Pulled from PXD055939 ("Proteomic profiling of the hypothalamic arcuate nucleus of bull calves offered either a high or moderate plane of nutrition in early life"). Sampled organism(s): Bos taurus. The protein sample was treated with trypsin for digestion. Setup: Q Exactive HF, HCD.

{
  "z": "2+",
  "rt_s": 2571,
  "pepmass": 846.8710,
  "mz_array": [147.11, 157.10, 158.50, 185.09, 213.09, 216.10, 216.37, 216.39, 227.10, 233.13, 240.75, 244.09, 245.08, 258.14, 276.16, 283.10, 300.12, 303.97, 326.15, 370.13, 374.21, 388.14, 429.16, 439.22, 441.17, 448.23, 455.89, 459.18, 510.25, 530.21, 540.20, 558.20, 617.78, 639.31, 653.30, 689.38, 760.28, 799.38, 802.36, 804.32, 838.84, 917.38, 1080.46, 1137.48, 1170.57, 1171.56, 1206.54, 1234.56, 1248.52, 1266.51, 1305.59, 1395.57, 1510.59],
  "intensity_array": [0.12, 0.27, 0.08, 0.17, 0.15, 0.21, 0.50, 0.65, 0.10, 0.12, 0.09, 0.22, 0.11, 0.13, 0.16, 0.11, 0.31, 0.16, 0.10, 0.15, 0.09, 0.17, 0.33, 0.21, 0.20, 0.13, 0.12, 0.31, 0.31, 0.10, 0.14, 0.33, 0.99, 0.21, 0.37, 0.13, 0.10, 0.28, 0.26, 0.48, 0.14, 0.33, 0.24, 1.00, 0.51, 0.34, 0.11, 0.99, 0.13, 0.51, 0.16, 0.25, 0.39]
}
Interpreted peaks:
| m/z | ion |
|---|---|
| 448.23 | y3+ +C[+57.0215]LR |
| 689.38 | y5+ +QL |
| 1234.56 | y10+ |
| 617.78 | y10++ |
| 1305.59 | y11+ +A |
| 653.30 | y11++ |
| 388.14 | b5+ |
| 459.18 | b6+ +A |
| 370.13 | b5-H2O+ |
| 441.17 | b6-H2O+ |
| 216.10 | SGA internal |
Proposed sequence: GDSGAAPEM[+15.9949]GDQLC[+57.0215]LR
Certainty: 90%
Modified residues: oxidation on M9 and carbamidomethylation on C14; Molecular formula: C66H109N21O27S2; Theoretical neutral mass: 1691.7243 Da; Error: +1.8 ppm; Backbone bonds with an ion: 4 of 15; From protein: TP53-binding protein 1 (TP53BP1, E1BDS6); Taxon: Bos taurus; Observed mass: 1691.727 Da
Another precursor seems to contribute: SPDEEGYDYEAYEK, charge 2, m/z 847.84; its peaks: y1+ 147.11, b2+ 185.09, y2+ 276.16, b3+ 300.12, b4+ 429.16, y3+ 439.22, y4+ 510.25, b5+ 558.20, y6+ 802.36, y7+ 917.38, y9+ 1137.48, y10+ 1266.51, y12+ 1510.59